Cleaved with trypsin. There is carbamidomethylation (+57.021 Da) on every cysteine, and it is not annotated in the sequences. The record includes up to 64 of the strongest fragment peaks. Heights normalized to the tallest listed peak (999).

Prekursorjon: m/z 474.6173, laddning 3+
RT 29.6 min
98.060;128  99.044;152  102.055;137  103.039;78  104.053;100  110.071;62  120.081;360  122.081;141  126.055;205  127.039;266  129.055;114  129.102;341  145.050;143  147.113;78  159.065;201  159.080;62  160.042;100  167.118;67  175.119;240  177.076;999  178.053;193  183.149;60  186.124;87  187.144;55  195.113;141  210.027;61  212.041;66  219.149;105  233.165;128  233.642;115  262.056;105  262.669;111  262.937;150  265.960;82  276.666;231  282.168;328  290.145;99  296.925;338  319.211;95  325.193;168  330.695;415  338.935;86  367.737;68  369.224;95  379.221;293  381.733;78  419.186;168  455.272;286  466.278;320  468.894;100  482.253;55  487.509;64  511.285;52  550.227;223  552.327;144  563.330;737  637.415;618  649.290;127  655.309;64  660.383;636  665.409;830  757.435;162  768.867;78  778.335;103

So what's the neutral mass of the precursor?
1420.830 Da, calculated as (m/z − 1.00728) × 3.

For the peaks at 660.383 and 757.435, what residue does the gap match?
For a gap of 97.052, the match is proline (P), with residue mass 97.053.

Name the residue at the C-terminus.
R = arginine.

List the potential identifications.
{"ARNLPLPPPPPPR": 0.99}

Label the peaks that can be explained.
175.119 y1 | 233.642 y4^2+ | 276.666 b5^2+ | 282.168 y5^2+ | 330.695 y6^2+ | 369.224 y3 | 379.221 y7^2+ | 381.733 b7^2+ | 455.272 b4 | 466.278 y4 | 552.327 b5 | 563.330 y5 | 637.415 a6 | 660.383 y6 | 665.409 b6 | 757.435 y7

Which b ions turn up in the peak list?
b4, b5, b6 and b7.

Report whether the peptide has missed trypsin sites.
The sequence shows 1: after R2.